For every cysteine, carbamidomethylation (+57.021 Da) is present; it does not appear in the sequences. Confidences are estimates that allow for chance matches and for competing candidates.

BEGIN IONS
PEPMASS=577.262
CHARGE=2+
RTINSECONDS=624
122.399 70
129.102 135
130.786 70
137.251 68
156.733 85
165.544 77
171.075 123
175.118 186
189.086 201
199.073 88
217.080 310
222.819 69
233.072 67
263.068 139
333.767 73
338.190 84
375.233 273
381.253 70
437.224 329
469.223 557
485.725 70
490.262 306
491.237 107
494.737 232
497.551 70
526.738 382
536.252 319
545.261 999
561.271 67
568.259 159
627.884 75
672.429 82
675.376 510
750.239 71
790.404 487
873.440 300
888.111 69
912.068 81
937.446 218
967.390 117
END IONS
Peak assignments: 175.118 [y1 +R], 375.233 [y3 +SI], 490.262 [y4 +D], 675.376 [y6 +GK], 338.190 [y6(2+)], 790.404 [y7 +D], 937.446 [y8 +M(+15.99)], 469.223 [y8(2+)], 526.738 [y9(2+) +D], 217.080 [b2 +TD], 873.440 [y8-64], 437.224 [y8-64(2+)], 494.737 [y9-64(2+)], 199.073 [b2-18], 189.086 [a2], 545.261 [precursor-64(2+)], 568.259 [precursor-18(2+)], 263.068 [internal DM(+15.99)]
Best match: TDM(+15.99)DGKDSIR 0.99
Mods: oxidation on M3
Cleavages seen: 7 of 9
From protein: Carbonyl reductase [NADPH] 3 (CBR3, O75828)
Protein positions: 233-242
Organism: Homo sapiens
Residues the ladder does not order: G5-K6, S8-I9

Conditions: Sample source (organism): Homo sapiens. Enzyme used for proteolysis: trypsin. MS2 fragmentation method: HCD.